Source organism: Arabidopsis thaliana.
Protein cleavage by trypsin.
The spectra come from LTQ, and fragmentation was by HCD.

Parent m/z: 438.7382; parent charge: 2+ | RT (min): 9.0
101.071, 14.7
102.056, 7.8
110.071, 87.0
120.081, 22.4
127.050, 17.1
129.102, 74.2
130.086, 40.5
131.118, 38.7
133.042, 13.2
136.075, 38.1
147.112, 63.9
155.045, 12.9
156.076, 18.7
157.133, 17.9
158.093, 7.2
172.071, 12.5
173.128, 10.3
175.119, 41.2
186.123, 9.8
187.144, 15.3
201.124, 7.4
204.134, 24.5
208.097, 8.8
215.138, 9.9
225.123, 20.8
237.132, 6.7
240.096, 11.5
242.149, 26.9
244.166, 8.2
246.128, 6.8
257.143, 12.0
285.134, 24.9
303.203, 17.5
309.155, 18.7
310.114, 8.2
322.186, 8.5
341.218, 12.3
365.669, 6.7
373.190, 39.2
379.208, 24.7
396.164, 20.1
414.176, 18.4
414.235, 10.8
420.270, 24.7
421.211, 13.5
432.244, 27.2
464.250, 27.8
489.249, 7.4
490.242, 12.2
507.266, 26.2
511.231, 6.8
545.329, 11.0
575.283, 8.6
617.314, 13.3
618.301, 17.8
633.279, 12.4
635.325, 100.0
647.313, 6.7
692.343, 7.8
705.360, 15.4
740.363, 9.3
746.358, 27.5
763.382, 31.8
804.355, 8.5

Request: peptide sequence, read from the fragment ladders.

Precursor m/z = 438.7382, charge = 2+, neutral mass = 875.462 Da.

y series, read from the C-terminus, beginning at water plus a proton (19.018):
y1 175.119: +156.101 = R
y2 322.186: +147.067 = F
y3 379.208: +57.022 = G
y4 507.266: +128.058 = Q
y5 635.325: +128.059 = Q
y6 763.382: +128.057 = Q
The last y ion falls 113.09 short of MH+, which corresponds to L/I

IQQQGFR is the matched peptide, and its calculated mass is 875.461 Da. The ladders do not distinguish L from I.

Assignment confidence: 0.99
Marked peaks:
- Imm-Q, 101.071
- Imm-F, 120.081
- y1-NH3, 158.093
- y1, 175.119
- b2-NH3, 225.123
- b2, 242.149
- y2, 322.186
- y3, 379.208
- y4-NH3, 490.242
- y4, 507.266
- y5-NH3, 618.301
- y5, 635.325
- y6-NH3, 746.358
- y6, 763.382